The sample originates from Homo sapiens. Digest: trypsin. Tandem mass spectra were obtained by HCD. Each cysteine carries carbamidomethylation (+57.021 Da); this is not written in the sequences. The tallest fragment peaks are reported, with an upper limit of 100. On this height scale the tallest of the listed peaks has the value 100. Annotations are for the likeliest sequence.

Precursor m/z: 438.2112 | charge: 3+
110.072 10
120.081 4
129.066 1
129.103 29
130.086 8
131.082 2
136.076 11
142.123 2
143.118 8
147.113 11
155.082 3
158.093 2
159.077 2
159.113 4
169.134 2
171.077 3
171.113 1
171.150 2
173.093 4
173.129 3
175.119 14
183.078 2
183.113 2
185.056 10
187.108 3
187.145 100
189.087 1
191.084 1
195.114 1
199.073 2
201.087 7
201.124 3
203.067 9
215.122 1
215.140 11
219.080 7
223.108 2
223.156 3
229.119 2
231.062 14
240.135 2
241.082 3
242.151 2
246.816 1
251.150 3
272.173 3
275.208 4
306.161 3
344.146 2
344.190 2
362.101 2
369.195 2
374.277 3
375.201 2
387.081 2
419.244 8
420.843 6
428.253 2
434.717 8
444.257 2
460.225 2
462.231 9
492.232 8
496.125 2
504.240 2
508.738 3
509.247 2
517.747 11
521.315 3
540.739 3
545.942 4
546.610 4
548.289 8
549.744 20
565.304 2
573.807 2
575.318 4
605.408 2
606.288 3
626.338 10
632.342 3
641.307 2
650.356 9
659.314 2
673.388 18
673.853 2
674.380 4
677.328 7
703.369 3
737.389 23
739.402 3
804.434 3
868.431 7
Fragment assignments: y1 +K at 147.113; y2 +K at 275.208; y3 +V at 374.277; y4 +M[+15.9949] at 521.315; y5 +E at 650.356; y6 +S at 737.389; y6++ at 369.195; y7 +M at 868.431; y7++ at 434.717; y8++ +D at 492.232; y9++ +D at 549.744; y10++ +L at 606.288; b2 +TL at 215.140; y1-H2O at 129.103; y1-NH3 at 130.086; y5-H2O at 632.342; y6-CH4SO at 673.388; y7-CH4SO at 804.434; y9-CH4SO++ at 517.747; y9-H2O++ at 540.739; a2 at 187.145; internal-MS-CO at 191.084; internal-LD-CO at 201.124; internal-DD-CO at 203.067; internal-MS at 219.080; internal-LD at 229.119; internal-DD at 231.062; internal-LDD at 344.146; internal-DDM at 362.101
Candidate sequences:
* TLDDMSEM[+15.9949]VKK: 99%
Modifications: oxidation on M8 | Molecular formula: C53H93N13O21S2 | Mass error: +5.1 ppm | Matched intensity: 58% | Cleavages seen: 10 of 10 | Species: Homo sapiens | Measured neutral mass: 1311.612 Da